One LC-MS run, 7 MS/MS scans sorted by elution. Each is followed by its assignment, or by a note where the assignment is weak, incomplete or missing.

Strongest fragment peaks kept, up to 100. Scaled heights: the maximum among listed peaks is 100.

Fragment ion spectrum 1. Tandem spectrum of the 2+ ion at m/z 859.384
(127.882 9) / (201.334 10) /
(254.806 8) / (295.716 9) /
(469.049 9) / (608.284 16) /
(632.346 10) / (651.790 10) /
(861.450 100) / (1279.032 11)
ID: QSHQEC(cam)STQQTQQK
Confidence in the match: very low, 25%
Next best: something else, medium, 75%
Ion assignments: 632.346 -> y5 | 861.450 -> y7

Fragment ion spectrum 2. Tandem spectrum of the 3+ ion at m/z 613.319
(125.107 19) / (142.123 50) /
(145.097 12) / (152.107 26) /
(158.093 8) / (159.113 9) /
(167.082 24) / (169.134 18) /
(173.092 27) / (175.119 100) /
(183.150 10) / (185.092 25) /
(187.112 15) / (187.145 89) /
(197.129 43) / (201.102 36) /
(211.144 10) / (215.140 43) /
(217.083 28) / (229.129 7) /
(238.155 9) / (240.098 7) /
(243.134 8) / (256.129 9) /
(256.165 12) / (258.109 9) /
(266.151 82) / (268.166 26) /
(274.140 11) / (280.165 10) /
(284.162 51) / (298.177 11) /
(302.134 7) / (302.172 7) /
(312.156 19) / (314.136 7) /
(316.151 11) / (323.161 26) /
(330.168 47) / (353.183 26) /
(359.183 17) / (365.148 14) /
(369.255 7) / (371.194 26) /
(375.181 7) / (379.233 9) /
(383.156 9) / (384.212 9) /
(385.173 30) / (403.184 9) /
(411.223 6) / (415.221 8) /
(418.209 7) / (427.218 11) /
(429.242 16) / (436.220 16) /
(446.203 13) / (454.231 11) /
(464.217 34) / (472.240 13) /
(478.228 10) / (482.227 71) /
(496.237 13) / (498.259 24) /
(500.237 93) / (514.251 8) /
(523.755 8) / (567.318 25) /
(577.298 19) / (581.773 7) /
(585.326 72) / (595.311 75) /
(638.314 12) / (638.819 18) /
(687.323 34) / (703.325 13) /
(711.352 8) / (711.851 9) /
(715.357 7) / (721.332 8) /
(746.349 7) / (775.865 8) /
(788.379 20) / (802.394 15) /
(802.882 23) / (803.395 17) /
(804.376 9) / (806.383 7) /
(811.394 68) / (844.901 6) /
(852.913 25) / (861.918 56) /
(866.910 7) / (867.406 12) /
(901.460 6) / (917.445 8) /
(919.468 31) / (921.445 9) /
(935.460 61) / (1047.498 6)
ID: no reliable match

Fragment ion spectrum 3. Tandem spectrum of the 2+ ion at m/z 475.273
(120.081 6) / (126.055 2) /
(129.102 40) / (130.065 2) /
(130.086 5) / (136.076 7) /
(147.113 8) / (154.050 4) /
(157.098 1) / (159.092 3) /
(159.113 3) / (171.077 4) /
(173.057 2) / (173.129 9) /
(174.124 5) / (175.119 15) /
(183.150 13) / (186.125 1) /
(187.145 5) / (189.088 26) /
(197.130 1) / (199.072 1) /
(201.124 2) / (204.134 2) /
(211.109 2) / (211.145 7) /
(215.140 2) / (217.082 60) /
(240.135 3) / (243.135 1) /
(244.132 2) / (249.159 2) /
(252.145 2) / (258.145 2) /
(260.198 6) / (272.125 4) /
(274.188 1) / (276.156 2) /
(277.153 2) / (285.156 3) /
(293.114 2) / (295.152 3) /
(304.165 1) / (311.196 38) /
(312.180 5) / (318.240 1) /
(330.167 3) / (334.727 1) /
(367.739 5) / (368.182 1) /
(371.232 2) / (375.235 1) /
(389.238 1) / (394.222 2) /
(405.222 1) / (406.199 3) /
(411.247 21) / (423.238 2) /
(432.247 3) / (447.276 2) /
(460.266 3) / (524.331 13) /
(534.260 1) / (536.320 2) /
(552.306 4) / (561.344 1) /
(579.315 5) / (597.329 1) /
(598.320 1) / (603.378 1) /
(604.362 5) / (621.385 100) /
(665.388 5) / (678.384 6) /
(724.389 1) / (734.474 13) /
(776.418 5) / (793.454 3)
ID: (cam)-VQLYELK
Confidence in the match: medium, 75%
Next best: something else, very low, 25%
Ion assignments: 129.102 -> a1 | 130.086 -> y1-NH3 | 136.076 -> imm Y | 147.113 -> y1 | 157.098 -> b1 | 260.198 -> y2 | 285.156 -> b2 | 371.232 -> y3-H2O | 389.238 -> y3 | 552.306 -> y4 | 665.388 -> y5 | 776.418 -> y6-NH3 | 793.454 -> y6

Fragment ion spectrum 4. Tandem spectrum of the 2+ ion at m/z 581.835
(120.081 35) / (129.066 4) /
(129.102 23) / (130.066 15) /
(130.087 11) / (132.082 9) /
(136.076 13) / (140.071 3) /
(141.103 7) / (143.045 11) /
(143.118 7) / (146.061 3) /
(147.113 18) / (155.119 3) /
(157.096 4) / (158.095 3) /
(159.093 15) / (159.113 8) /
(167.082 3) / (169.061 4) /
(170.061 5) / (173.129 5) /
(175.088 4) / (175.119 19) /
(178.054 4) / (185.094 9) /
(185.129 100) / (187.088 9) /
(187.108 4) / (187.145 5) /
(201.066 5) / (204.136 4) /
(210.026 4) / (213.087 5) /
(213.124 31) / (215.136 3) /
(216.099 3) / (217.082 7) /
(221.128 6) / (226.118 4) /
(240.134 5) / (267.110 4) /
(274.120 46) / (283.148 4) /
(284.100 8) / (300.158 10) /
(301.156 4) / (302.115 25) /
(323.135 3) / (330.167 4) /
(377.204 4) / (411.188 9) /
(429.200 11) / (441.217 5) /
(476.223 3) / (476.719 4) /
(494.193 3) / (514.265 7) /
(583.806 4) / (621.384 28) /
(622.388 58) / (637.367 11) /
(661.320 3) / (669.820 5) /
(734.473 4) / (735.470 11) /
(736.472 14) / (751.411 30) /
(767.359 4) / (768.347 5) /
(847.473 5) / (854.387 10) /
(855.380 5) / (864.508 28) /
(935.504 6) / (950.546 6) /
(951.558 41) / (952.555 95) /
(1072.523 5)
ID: (+26)-SVSELPIVHR
Confidence in the match: medium, 70%
Next best: something else, very low, 30%
Ion assignments: 158.095 -> y1-NH3 | 175.119 -> y1 | 185.129 -> a2 | 213.124 -> b2 | 300.158 -> b3 | 330.167 -> internal-SEL | 411.188 -> b4-H2O | 429.200 -> b4 | 621.384 -> y5 | 734.473 -> y6 | 950.546 -> y8

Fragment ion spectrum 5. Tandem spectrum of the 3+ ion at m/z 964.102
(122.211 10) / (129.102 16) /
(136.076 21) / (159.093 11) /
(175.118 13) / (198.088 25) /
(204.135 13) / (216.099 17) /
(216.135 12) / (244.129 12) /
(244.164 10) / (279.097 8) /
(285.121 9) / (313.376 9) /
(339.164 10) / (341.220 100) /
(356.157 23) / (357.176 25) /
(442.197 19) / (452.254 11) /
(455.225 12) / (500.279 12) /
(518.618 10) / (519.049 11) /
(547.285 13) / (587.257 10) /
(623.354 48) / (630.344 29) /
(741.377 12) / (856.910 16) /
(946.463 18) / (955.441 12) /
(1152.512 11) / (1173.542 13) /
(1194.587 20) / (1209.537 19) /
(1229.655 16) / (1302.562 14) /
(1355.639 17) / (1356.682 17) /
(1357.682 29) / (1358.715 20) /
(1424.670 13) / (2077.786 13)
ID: ASQSVDYDGDSYMNWYQQKPGQPPK selected as M+1
Confidence in the match: very low, 35%
Next best: ASQSVDYDGDSYMNWYQ(deam)QKPGQPPK, very low, 10%; ASQSVDYDGDSYMNWYQQ(deam)KPGQPPK, very low, 5%; ASQSVDYDGDSYMN(deam)WYQQKPGQPPK, very low, 5%; something else, low, 45%
Ion assignments for the leading candidate: 129.102 -> y1-H2O | 136.076 -> imm Y | 159.093 -> imm W | 244.164 -> y2 | 341.220 -> y3 | 356.157 -> b4-H2O | 452.254 -> y4-NH3 | 455.225 -> b5-H2O | 623.354 -> y6 | 1356.682 -> y11 | 1357.682 -> y11 M+1

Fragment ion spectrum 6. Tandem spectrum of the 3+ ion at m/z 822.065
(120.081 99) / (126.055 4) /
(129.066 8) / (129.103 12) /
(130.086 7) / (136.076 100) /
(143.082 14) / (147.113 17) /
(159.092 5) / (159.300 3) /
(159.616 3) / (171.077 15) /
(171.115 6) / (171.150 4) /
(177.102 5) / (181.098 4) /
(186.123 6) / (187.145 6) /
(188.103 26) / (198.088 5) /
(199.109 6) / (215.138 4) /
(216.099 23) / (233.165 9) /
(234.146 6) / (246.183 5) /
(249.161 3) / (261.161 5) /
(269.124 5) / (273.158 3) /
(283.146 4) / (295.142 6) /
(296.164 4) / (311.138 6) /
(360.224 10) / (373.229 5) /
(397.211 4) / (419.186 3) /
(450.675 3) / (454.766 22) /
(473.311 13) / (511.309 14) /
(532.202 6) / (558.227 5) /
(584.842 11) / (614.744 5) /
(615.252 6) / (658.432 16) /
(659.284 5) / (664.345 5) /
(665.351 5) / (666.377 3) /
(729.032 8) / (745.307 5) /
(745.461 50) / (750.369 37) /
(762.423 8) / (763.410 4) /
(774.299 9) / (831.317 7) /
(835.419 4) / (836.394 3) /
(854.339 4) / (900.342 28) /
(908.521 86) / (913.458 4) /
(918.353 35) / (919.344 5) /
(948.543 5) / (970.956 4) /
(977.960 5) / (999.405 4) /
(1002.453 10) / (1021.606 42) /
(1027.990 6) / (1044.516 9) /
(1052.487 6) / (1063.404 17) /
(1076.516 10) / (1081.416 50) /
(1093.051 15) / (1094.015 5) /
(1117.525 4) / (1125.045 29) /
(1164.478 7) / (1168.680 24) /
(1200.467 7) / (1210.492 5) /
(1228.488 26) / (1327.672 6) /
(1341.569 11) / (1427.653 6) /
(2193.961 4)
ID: NTPPTM(ox)DTDGSYFLYSK(cam)LNVK
Confidence in the match: fairly high, 90%
Chemical formula: C109H166N26O37S; Theoretical neutral mass: 2463.1628 Da; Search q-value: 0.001; Order taken from the database: N1-T2, T5-S11
Ion assignments: 120.081 -> imm F | 129.103 -> y1-H2O | 130.086 -> y1-NH3 | 136.076 -> imm Y | 147.113 -> y1 | 171.115 -> internal-TP-CO | 181.098 -> internal-TP-H2O | 188.103 -> a2 | 198.088 -> b2-H2O | 199.109 -> internal-TP | 216.099 -> b2 | 233.165 -> internal-FL-CO | 246.183 -> y2 | 261.161 -> internal-FL | 273.158 -> internal-SK(cam) | 283.146 -> internal-YF-CO | 295.142 -> b3-H2O | 311.138 -> internal-YF | 360.224 -> y3 | 373.229 -> y6++ | 397.211 -> internal-TPPT | 454.766 -> y7++ | 473.311 -> y4 | 511.309 -> y8++ | 558.227 -> internal-PPTM(ox)D | 584.842 -> y9++ | 658.432 -> y5 | 666.377 -> y10++ | 745.461 -> y6 | 750.369 -> y19+++ | 908.521 -> y7 | 1021.606 -> y8 | 1027.990 -> y17++ | 1044.516 -> y18-CH4SO++ | 1076.516 -> y18++ | 1093.051 -> y19-CH4SO++ | 1125.045 -> y19++ | 1168.680 -> y9

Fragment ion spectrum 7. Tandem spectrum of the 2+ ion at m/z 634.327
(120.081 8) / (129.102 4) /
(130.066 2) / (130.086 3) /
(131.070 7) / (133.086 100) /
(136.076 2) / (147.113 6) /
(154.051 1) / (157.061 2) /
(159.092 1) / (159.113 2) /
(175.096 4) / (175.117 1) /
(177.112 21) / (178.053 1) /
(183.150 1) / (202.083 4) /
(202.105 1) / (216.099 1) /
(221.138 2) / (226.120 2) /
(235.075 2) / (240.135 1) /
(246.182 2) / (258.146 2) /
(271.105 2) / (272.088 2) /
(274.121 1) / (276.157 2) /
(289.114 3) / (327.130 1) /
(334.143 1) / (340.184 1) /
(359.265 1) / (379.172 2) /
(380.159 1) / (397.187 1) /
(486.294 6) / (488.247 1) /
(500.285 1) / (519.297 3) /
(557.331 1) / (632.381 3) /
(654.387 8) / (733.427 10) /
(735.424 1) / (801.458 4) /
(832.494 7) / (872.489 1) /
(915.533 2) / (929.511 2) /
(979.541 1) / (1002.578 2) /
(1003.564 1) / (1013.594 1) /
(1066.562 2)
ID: SNSM(ox)VTLGCLVK
Confidence in the match: high, 99%
Chemical formula: C52H94N14O18S2; Theoretical neutral mass: 1266.6312 Da; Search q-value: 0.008; Order taken from the database: S1-N2, G8-C9
Ion assignments: 129.102 -> y1-H2O | 130.086 -> y1-NH3 | 147.113 -> y1 | 202.083 -> b2 | 246.182 -> y2 | 271.105 -> b3-H2O | 272.088 -> b3-NH3 | 289.114 -> b3 | 359.265 -> y3 | 519.297 -> y5 | 632.381 -> y6 | 733.427 -> y7 | 832.494 -> y8 | 915.533 -> y9-CH4SO | 979.541 -> y9 | 1066.562 -> y10

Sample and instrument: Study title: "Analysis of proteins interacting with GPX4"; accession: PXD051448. Origin (species): Homo sapiens. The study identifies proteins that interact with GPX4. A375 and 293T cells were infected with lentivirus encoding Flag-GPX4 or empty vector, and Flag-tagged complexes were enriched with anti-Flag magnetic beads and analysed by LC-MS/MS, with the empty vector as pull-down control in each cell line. Sample details: strain: HEK293T; material: cell lysate; genotype: empty vector; extract: anti-Flag immunoprecipitation. Protein digestion was performed with trypsin. Setup: LTQ Orbitrap, HCD.